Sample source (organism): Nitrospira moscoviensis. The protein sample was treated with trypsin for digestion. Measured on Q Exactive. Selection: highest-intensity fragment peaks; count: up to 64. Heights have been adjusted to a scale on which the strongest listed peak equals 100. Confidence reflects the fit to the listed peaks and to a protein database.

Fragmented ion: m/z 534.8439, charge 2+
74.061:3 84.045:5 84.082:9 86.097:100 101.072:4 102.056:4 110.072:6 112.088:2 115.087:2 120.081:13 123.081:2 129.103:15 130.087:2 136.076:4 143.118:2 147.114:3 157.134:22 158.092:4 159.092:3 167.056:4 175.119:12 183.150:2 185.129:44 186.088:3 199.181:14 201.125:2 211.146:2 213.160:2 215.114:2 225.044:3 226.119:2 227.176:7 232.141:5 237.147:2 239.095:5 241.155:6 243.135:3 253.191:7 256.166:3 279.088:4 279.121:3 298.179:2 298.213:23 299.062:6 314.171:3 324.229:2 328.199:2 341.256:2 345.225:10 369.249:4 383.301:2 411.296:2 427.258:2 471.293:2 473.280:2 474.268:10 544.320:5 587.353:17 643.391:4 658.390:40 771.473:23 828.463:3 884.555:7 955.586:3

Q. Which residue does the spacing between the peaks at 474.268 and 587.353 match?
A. The residue mass of leucine or isoleucine (L/I) is 113.084, which matches the gap of 113.085.

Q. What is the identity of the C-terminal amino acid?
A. R = arginine.

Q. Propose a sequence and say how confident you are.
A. LALLAIELGR [99%]

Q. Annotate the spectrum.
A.
86.097 immonium L/I
185.129 b2
658.390 y6
298.213 b3
771.473 y7
157.134 a2
587.353 y5
199.181 int. LL-CO
175.119 y1
474.268 y4
345.225 y3
227.176 int. LL
884.555 y8
84.045 immonium E-H2O
232.141 y2
369.249 int. ALLA
158.092 y1-NH3
102.056 immonium E
314.171 int. AIE
243.135 int. IE
215.114 y2-NH3
383.301 a4
112.088 immonium R-NH3
427.258 int. LAIE
328.199 y3-NH3
411.296 b4

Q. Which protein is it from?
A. Oxygen sensor histidine kinase NreB (NITMOv2_4037, A0A0K2GHM4), residues 308 to 317.